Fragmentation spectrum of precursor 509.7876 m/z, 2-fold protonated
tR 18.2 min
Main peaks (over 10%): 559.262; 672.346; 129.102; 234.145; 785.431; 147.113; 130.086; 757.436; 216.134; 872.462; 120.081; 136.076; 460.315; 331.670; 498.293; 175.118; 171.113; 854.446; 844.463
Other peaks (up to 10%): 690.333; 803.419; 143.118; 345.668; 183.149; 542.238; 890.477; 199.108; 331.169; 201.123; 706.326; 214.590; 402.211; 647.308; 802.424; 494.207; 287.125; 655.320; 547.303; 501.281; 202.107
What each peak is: 147.113 = y1 +K, 234.145 = y2 +S, 460.315 = y4 +LL, 559.262 = b4, 672.346 = b5 +L, 785.431 = b6 +L, 872.462 = b7 +S, 129.102 = y1-H2O, 130.086 = y1-NH3, 216.134 = y2-H2O, 844.463 = y7-H2O, 542.238 = b4-NH3, 655.320 = b5-NH3, 854.446 = b7-H2O, 757.436 = a6, 201.123 = int LS
Best match: RWTDLLSK
Reliability: 0.95
Modified residues: none
Calculated mass: 1017.5607 Da
Error: -0.1 ppm
Intensity explained: 75%
Organism: Mus musculus
Observed mass: 1017.561 Da
Order not shown by the fragments: R1-D4

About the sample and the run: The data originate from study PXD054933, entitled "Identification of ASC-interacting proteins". The sample was sourced from Mus musculus. BMDMs primed with LPS (500 ng/mL, 4 h) then ATP (5 mM, 20 min); lysates immunoprecipitated with anti-ASC antibody; LC-MS/MS on Q Exactive HF. Sample conditions: material: bone marrow-derived macrophages; genotype: wild type; treatment: LPS plus ATP; dose: LPS 500 ng/mL, ATP 5 mM; extract: anti-ASC immunoprecipitation. Protein digestion was performed with trypsin. Measured on Q Exactive HF (HCD).